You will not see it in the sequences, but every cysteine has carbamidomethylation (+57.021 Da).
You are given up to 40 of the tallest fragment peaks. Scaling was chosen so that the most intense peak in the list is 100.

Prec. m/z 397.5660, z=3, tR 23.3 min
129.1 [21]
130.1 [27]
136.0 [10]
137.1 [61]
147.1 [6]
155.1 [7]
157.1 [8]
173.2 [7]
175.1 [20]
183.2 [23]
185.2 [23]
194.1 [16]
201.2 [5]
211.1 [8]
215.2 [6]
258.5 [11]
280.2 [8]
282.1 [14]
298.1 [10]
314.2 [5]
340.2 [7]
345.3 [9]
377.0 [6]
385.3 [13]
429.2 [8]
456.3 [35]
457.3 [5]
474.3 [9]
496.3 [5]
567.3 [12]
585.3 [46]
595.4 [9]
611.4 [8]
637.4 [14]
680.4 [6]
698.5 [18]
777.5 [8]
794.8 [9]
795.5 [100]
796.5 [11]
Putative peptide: TTGK(+8)PIEASIR(+10) (prob. 0.99)
Modified residues: a heavy SILAC label on K4 and a heavy SILAC label on R11
Monoisotopic mass: 1189.6786 Da
Share of listed intensity explained: 50%
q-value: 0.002
From protein: Annexin A6 (ANXA6, P08133)
Neutral mass: 1189.676 Da
Residues the ladder does not order: T1-K4
Identified fragments:
175.1  a2
185.2  y1
280.2  y2-H2O
298.1  y2
385.3  y3
456.3  y4
457.3  y4 isotope
567.3  y5-H2O
585.3  y5
680.4  y6-H2O
698.5  y6
777.5  y7-H2O
795.5  y7
796.5  y7 isotope

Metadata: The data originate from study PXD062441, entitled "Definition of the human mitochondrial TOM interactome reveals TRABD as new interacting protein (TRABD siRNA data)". The biological source of the sample is Homo sapiens. Conditions of this sample: strain: HEK293 Flp-In T-REx; material: whole cell lysate; medium: SILAC DMEM high glucose with 10% dialyzed FBS; time: 72 h after siRNA transfection; silac mix: TRABD siRNA versus non-targeting siRNA. Peptides were produced with trypsin as the protease. Instrument = Orbitrap Ascend; fragmentation = HCD. The fragment scans are low resolution (about ±0.5 m/z).